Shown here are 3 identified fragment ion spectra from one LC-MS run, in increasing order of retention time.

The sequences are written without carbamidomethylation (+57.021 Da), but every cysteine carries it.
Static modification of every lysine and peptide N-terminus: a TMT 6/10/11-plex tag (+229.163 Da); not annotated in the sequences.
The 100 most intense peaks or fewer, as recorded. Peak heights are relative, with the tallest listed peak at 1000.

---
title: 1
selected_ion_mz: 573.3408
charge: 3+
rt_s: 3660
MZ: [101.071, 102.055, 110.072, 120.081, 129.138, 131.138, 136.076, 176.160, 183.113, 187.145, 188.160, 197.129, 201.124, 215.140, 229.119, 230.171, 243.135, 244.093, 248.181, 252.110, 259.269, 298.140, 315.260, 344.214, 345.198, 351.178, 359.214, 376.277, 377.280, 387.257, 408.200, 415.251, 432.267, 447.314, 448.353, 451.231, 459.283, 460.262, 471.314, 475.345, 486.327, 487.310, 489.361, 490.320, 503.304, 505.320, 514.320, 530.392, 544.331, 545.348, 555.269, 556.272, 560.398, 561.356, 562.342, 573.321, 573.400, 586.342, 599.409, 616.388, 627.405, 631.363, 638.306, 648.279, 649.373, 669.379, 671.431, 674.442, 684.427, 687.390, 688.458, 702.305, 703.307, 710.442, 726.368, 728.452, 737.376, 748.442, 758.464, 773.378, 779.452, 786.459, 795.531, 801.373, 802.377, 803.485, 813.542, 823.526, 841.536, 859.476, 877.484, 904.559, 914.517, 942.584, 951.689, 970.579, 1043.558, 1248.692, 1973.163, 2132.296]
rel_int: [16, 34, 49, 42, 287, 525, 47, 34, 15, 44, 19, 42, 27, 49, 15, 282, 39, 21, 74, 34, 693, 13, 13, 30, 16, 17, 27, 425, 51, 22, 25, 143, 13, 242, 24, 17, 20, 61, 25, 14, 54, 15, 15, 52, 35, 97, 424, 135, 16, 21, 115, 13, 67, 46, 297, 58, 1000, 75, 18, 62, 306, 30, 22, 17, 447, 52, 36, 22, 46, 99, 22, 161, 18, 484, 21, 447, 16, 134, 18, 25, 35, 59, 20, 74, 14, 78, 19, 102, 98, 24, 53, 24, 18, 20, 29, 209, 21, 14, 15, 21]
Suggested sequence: NAVITLEVSGEK
ID confidence: 0.99
Bond coverage: 11 of 11
Protein's organism: Bacillus subtilis
Peaks accounted for: 131.138 is reporter ion; 710.442 is b5-H2O; 649.373 is y4; 728.452 is b5; 376.277 is y1; 514.320 is b3; 627.405 is b4; 562.342 is y3; 129.138 is reporter ion; 230.171 is whole tag; 970.579 is b7; 415.251 is b2; 748.442 is y5; 823.526 is b6-H2O; 841.536 is b6; 505.320 is y2; 486.327 is a3; 877.484 is y6; 377.280 is y1 13C; 215.140 is IT internal; 187.145 is IT-CO internal; 197.129 is IT-H2O internal; 243.135 is LE internal; 102.055 is immonium E; 344.214 is b1; 631.363 is y4-H2O; 201.124 is EV-CO internal; 859.476 is y6-H2O; 387.257 is a2; 942.584 is a7; 813.542 is a6; 599.409 is a4; 544.331 is y3-H2O; 487.310 is y2-H2O; 229.119 is EV internal

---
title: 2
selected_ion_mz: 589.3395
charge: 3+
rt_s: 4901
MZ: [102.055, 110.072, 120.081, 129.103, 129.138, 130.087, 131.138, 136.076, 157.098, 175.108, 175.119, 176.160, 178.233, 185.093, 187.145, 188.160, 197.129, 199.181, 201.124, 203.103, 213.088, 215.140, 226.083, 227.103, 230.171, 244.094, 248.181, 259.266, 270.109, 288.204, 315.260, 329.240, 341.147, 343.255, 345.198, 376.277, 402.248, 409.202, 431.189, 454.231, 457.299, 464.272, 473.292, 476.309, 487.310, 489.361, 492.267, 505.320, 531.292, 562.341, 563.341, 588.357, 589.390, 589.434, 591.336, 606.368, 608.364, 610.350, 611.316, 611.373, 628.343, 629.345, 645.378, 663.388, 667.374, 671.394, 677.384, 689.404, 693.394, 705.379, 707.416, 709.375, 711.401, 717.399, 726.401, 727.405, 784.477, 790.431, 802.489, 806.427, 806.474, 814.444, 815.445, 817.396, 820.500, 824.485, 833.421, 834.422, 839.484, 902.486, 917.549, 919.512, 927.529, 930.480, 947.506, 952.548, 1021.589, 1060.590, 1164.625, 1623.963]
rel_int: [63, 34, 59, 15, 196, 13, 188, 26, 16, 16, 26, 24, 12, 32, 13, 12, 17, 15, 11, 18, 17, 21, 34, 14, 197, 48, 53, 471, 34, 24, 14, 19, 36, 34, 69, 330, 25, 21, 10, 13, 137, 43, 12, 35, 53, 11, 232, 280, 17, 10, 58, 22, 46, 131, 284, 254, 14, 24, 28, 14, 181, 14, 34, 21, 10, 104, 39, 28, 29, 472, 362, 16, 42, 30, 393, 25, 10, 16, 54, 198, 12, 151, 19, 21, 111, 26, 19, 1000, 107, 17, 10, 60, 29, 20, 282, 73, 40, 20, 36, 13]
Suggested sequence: LNPGDLISVPENIR
ID confidence: 0.99
Bond coverage: 11 of 13
Protein's organism: Bacillus subtilis
Peaks accounted for: 726.401 is b5; 230.171 is whole tag; 129.138 is reporter ion; 131.138 is reporter ion; 628.343 is y5; 814.444 is y7; 457.299 is b2; 839.484 is b6; 102.055 is immonium E; 464.272 is y8^2; 1021.589 is b8-H2O; 343.255 is b1; 927.529 is y8; 611.316 is y5-NH3; 175.119 is y1; 402.248 is y3; 727.405 is b5 13C; 288.204 is y2; 815.445 is y7 13C; 531.292 is y4; 709.375 is b5-NH3; 629.345 is y5 13C; 315.260 is a1; 611.373 is b4

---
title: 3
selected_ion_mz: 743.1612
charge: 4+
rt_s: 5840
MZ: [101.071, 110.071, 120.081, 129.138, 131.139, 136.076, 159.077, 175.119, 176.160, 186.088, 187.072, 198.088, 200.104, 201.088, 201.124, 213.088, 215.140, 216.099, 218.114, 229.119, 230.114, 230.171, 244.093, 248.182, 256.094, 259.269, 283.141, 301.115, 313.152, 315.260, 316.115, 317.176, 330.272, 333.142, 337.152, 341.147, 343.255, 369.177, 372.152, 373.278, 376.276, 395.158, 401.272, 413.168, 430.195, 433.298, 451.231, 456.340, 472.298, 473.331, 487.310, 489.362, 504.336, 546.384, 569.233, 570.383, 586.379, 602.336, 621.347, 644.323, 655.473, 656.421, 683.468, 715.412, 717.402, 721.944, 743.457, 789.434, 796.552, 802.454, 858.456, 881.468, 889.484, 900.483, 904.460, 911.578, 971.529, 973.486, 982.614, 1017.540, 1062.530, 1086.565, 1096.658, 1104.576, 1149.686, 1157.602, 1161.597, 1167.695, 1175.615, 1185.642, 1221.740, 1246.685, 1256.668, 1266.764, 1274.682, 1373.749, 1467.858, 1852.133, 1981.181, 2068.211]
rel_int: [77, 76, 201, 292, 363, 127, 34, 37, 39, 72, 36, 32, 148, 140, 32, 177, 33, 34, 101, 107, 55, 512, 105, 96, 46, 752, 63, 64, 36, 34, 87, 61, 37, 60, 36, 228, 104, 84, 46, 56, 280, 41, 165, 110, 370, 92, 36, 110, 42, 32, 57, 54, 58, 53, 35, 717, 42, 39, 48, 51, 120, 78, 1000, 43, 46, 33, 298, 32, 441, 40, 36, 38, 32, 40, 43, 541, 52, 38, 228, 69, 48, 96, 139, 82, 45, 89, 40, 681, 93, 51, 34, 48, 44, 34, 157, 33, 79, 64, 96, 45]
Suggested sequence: LLNIIDANAVLDKESSQSAVPDQA
ID confidence: 0.99
Bond coverage: 16 of 23
Protein's organism: Bacillus subtilis
Peaks accounted for: 683.468 is b4; 570.383 is b3; 1167.695 is b9; 911.578 is b6; 230.171 is whole tag; 796.552 is b5; 430.195 is y4; 131.139 is reporter ion; 129.138 is reporter ion; 982.614 is b7; 341.147 is PDQ internal; 213.088 is PD internal; 200.104 is y2-H2O; 201.088 is y2-NH3; 1096.658 is b8; 655.473 is a4; 456.340 is b2; 413.168 is y4-NH3; 229.119 is ID internal; 244.093 is DQ internal; 343.255 is b1; 218.114 is y2; 1981.181 is b14; 316.115 is y3-NH3; 101.071 is immonium Q; 186.088 is AN internal; 301.115 is DAN internal; 1852.133 is b13; 333.142 is y3; 487.310 is KE internal; 372.152 is DANA internal; 2068.211 is b15; 1149.686 is b9-H2O; 586.379 is LDK internal; 602.336 is DKE internal; 187.072 is DA internal; 1266.764 is b10; 216.099 is SQ internal; 159.077 is SA internal; 315.260 is a1; 201.124 is ID-CO internal; 198.088 is SQ-H2O internal

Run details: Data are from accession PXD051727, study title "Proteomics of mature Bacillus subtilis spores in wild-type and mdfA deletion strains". The sample comes from Bacillus subtilis PY79. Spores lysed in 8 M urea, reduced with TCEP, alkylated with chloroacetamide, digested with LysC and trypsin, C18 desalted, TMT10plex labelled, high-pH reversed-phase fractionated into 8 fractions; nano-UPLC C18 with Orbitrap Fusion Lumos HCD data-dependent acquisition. Sample conditions: strain: PY79; material: mature spores; extract: high pH reversed-phase peptide fraction; fraction: 4. Proteolysis was carried out with trypsin.